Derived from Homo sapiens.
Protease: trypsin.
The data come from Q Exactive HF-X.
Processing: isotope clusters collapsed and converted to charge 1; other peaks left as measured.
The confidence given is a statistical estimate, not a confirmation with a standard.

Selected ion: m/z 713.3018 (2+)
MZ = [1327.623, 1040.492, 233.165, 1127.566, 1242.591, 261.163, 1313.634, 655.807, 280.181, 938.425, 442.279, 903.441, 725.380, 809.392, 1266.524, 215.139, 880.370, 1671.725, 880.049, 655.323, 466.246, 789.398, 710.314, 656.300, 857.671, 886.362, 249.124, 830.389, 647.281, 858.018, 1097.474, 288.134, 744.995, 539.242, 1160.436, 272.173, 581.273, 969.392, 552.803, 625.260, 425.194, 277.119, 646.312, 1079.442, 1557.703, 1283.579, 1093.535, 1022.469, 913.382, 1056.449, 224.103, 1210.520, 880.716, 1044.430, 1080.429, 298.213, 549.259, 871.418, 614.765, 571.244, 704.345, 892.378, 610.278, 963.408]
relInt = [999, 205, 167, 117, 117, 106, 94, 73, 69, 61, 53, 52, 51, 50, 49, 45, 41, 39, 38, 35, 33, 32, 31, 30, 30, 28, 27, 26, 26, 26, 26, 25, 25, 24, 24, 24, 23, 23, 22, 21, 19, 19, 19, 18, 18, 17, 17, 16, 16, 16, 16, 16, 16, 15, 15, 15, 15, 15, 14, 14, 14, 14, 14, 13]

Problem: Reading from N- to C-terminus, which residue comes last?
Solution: R, that is, arginine.

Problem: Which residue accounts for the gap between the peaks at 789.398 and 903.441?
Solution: The step is 114.043; asparagine (N) has residue mass 114.043 and matches it.

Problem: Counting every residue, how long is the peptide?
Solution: Length: 12 residues.

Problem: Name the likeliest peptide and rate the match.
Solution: T[+79.9663]FGHNTMDAVPR (confidence 99%)

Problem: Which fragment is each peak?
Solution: y2 at 272.173, b3-H3PO4 at 288.134, b4-H3PO4 at 425.194, y4 at 442.279, b5-H3PO4 at 539.242, y10++ at 549.259, y7 at 789.398, b8-H3PO4 at 886.362, y8 at 903.441, y9-H2O at 1022.469, y9 at 1040.492, b10-H3PO4 at 1056.449

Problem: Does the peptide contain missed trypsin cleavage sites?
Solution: None were missed.

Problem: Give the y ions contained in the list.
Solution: y2, y4, y7, y8, y9 and y10.

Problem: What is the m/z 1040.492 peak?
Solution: The signal at m/z 1040.492 corresponds to y9, namely the last 9 residues (HNTMDAVPR), charge 1+.

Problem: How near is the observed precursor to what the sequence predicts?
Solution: A theoretical m/z of 713.3027 puts the error at -1.2 ppm.